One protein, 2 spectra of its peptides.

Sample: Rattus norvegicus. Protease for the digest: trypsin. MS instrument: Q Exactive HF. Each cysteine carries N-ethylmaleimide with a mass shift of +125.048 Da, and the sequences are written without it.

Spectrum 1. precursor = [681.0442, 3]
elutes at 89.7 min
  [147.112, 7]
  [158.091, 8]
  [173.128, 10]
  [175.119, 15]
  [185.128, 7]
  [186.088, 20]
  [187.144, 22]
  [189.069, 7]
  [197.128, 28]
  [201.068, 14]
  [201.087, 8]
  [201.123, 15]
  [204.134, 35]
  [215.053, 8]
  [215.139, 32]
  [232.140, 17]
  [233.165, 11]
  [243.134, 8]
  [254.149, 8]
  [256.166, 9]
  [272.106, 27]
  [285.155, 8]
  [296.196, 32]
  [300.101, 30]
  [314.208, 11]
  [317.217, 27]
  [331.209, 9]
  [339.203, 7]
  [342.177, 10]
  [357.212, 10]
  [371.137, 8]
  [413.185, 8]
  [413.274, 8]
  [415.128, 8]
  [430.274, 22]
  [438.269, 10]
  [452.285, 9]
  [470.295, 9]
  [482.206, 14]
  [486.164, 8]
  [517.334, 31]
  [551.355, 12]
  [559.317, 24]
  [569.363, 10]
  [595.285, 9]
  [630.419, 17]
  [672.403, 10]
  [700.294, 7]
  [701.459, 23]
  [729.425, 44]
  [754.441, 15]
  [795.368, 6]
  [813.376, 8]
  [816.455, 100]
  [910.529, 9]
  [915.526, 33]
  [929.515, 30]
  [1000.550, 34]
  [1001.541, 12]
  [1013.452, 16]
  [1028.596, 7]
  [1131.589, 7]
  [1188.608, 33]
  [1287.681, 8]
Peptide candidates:
1. ITVVGVGQVGMACAISILGK (0.99)
Labelled peaks: 147.112 = y1, 204.134 = y2, 317.217 = y3, 517.334 = y5, 630.419 = y6, 701.459 = y7, 929.515 = y8, 1000.550 = y9, 1131.589 = y10, 1188.608 = y11, 1287.681 = y12, 215.139 = b2, 314.208 = b3, 413.274 = b4, 470.295 = b5, 569.363 = b6, 754.441 = b8, 910.529 = b10, 197.128 = b2-18, 296.196 = b3-18, 452.285 = b5-18, 551.355 = b6-18, 187.144 = a2, 158.091 = int. GQ-28, 173.128 = int. TV-28, 185.128 = int. AI, 186.088 = int. GQ, 189.069 = int. GM, 201.123 = int. TV, 256.166 = int. VVG, 272.106 = int. AC-28, 285.155 = int. VGQ, 300.101 = int. AC, 342.177 = int. GVGQ, 357.212 = int. TVVG, 371.137 = int. ACA, 413.185 = int. CAI

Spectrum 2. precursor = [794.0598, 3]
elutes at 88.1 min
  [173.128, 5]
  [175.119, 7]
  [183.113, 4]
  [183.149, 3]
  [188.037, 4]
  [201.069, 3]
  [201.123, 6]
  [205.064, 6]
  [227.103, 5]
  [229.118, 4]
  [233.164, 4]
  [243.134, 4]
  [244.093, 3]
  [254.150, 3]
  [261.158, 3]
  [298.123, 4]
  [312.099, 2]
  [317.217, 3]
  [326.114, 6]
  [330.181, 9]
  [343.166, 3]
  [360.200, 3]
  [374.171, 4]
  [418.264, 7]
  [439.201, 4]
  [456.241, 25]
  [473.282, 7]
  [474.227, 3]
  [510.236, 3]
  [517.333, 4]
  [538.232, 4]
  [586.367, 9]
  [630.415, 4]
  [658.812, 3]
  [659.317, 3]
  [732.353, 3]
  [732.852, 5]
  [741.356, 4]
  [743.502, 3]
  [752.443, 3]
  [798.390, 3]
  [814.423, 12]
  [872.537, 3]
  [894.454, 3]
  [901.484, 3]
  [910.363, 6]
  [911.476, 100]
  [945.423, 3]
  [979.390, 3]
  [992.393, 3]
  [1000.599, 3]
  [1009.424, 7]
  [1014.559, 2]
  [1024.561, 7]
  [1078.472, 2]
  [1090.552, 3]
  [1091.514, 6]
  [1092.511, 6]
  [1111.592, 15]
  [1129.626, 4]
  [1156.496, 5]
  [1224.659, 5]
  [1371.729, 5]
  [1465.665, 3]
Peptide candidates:
1. GM(ox)YGIENEVFLSLPCILNAR (0.99)
Labelled peaks: 175.119 = y1, 360.200 = y3, 473.282 = y4, 586.367 = y5, 814.423 = y6, 911.476 = y7, 456.241 = y7^2, 1024.561 = y8, 1111.592 = y9, 205.064 = b2, 538.232 = b5, 910.363 = b8, 1009.424 = b9, 1156.496 = b10, 894.454 = y7-17, 992.393 = b9-17, 510.236 = a5, 173.128 = int. LS-28, 183.113 = int. LS-18, 201.123 = int. LS, 229.118 = int. EV, 233.164 = int. FL-28, 243.134 = int. IE, 244.093 = int. EN, 261.158 = int. FL, 298.123 = int. PC-28, 326.114 = int. PC, 439.201 = int. LPC

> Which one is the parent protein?
L-lactate dehydrogenase B chain (Ldhb, P42123).

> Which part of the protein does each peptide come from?
ITVVGVGQVGMACAISILGK (24-43), GMYGIENEVFLSLPCILNAR (280-299).

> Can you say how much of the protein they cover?
The protein has 334 residues and they cover 40 of them (12%).